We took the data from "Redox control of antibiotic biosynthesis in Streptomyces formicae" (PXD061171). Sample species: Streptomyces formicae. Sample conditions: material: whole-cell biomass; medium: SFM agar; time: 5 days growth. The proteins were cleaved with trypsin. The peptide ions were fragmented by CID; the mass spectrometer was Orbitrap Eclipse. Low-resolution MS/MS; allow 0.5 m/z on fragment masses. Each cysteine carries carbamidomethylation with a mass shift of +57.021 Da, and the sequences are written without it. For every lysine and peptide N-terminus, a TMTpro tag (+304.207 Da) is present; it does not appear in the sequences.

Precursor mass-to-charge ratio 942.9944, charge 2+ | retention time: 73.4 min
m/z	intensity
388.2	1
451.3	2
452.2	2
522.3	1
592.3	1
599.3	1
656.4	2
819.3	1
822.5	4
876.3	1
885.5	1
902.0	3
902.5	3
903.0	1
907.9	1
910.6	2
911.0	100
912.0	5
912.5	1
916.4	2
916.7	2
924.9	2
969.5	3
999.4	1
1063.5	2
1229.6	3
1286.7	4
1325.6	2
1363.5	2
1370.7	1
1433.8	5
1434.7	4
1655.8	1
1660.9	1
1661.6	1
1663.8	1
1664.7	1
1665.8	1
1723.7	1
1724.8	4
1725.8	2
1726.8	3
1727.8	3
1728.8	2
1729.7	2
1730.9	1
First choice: M[+15.9949]FGPYFGNEAK
Match probability: 99%
Could also be: none found
PTMs: oxidation on M1; Molecular formula: C75[13C]14H131N15[15N]4O23S; Monoisotopic mass: 1883.9737 Da; Precursor neutral mass: 1883.974 Da; Order taken from the database: P4-Y5, G7-E9
Matched peaks:
388.2	1	unknown
451.3	2	y1
452.2	2	unknown
522.3	1	y2
592.3	1	unknown
599.3	1	unknown
656.4	2	unknown
819.3	1	unknown
822.5	4	y5
876.3	1	unknown
885.5	1	unknown
902.0	3	unknown
902.5	3	unknown
903.0	1	unknown
907.9	1	unknown
910.6	2	unknown
911.0	100	unknown
912.0	5	unknown
912.5	1	unknown
916.4	2	b5
916.7	2	unknown
924.9	2	unknown
969.5	3	y6
999.4	1	unknown
1063.5	2	b6
1229.6	3	y8
1286.7	4	y9
1325.6	2	unknown
1363.5	2	unknown
1370.7	1	unknown
1433.8	5	y10
1434.7	4	unknown
1655.8	1	unknown
1660.9	1	unknown
1661.6	1	unknown
1663.8	1	unknown
1664.7	1	unknown
1665.8	1	unknown
1723.7	1	unknown
1724.8	4	unknown
1725.8	2	unknown
1726.8	3	unknown
1727.8	3	unknown
1728.8	2	unknown
1729.7	2	unknown
1730.9	1	unknown